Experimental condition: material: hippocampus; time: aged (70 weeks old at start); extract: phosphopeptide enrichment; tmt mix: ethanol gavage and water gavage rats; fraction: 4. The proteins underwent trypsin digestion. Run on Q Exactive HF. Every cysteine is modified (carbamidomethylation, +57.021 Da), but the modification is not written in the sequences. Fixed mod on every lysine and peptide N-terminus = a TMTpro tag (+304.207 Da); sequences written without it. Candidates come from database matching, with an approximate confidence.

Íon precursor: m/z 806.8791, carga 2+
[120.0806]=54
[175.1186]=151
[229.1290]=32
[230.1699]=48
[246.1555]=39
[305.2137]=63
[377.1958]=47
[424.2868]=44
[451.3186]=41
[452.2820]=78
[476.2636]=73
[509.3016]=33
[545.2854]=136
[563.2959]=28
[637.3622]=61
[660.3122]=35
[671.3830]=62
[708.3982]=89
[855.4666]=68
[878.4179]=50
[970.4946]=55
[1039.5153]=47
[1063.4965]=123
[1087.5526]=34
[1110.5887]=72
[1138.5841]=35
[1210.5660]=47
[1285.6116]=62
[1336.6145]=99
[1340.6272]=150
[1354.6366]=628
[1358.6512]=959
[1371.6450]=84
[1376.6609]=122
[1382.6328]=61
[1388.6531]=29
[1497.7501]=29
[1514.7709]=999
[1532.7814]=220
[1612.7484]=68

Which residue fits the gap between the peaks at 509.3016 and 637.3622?
Spacing 128.0606 -> glutamine (Q), residue mass 128.0586.

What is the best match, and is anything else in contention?
1. FGQAFDS[+79.9663]VMAR	firm, 99%

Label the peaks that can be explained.
y1 at 175.1186, y5-H3PO4 at 545.2854, y10-H3PO4 at 1063.4965, b4 at 708.3982, b1 at 452.2820, y4 at 476.2636, b5 at 855.4666, precursor at 1612.7484, intact tag at 305.2137, b3 at 637.3622, b6 at 970.4946, immonium F at 120.0806, y8-H3PO4 at 878.4179, y3 at 377.1958, b7-H3PO4 at 1039.5153, a1 at 424.2868, y2 at 246.1555, b8-H3PO4 at 1138.5841, y6-H3PO4 at 660.3122, b2 at 509.3016, y2-NH3 at 229.1290

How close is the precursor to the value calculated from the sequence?
From the calculated m/z, 806.8793, an error of -0.3 ppm follows.